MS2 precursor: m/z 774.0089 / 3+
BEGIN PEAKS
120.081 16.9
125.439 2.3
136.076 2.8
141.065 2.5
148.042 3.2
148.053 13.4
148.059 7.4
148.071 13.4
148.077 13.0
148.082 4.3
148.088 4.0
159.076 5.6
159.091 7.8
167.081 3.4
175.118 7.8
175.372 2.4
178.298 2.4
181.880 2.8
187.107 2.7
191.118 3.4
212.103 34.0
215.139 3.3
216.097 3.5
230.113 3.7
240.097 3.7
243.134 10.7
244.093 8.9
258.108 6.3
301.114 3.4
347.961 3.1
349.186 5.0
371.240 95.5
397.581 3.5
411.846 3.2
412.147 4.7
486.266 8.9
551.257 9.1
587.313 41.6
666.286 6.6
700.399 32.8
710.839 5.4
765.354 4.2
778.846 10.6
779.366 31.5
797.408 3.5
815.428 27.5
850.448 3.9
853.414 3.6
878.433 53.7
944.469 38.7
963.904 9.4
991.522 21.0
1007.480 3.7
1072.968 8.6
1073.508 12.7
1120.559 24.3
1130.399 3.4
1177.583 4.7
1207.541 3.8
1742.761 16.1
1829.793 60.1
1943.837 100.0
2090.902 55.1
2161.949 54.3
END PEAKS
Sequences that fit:
#1 ASAFNSWFENAEEDLTDPVR plus a sodium ion in place of a proton (+21.982 Da), site not determined (0.90)
From protein: Spectrin alpha chain, non-erythrocytic 1 (SPTAN1, Q13813); Measured neutral mass: 2319.005 Da
Fragment annotation:
1943.837 → y16
371.240 → y3
1829.793 → y15
2090.902 → y17
2161.949 → y18
587.313 → y5
944.469 → y8
212.103 → b3-18
700.399 → y6
815.428 → y7
120.081 → immonium F
1742.761 → y14
1073.508 → y9
778.846 → y13^2
963.904 → y16-17^2
486.266 → y4
1072.968 → y18-17^2
159.091 → immonium W
175.118 → y1
159.076 → b2
230.113 → b3
797.408 → y7-18
215.139 → LT internal
141.065 → b2-18

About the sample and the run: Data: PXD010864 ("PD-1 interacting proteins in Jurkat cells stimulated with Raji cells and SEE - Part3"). The sample derives from Homo sapiens. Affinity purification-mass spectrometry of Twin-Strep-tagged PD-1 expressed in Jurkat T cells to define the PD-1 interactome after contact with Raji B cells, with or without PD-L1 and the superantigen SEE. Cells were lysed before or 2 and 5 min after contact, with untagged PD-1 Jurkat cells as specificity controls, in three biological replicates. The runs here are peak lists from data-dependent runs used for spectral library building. Sample details: strain: Jurkat T cells with Raji B cells; material: cell lysate; extract: Strep-Tactin affinity purification of PD-1 complexes. Protein digestion was performed with trypsin. MS used: Orbitrap Fusion Lumos. Note that fragments of known charge are reported as if singly charged.